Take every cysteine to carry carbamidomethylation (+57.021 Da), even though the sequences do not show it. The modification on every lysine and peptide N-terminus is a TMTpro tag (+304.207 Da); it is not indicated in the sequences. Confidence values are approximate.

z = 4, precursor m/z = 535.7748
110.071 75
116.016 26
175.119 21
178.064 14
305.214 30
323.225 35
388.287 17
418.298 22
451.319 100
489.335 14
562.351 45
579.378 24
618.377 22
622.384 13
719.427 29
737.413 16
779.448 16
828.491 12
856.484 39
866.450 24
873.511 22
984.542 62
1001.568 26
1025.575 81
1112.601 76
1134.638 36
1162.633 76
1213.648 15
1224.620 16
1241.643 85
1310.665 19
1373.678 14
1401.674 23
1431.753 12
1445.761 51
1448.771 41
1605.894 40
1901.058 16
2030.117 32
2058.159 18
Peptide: LAETHQQECCQK
Estimated probability: 99%
Runners-up: nothing close
Elemental formula: C76[13C]14H148N22[15N]4O29S2; Precursor error: +0.1 ppm; Explained intensity: 52%; Backbone bonds with an ion: 11 of 11; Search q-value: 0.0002
What each peak is: 451.32: y1+; 579.38: y2+; 418.30: b1+; 489.34: b2+; 618.38: b3+; 719.43: b4+; 856.48: b5+; 984.54: b6+; 1112.60: b7+; 1241.64: b8+; 1401.67: b9+; 562.35: y2-NH3+; 1224.62: b8-NH3+; 828.49: a5+; 1213.65: a8+; 1373.68: a9+; 110.07: imm H; 305.21: intact tag

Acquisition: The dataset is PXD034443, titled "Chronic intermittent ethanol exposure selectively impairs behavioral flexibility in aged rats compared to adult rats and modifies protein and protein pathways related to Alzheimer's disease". Sample: Rattus norvegicus. Sample conditions: material: hippocampus; time: aged (70 weeks old at start); tmt mix: ethanol gavage and water gavage rats; fraction: 22. Digestion enzyme: trypsin. These spectra were measured on Q Exactive HF.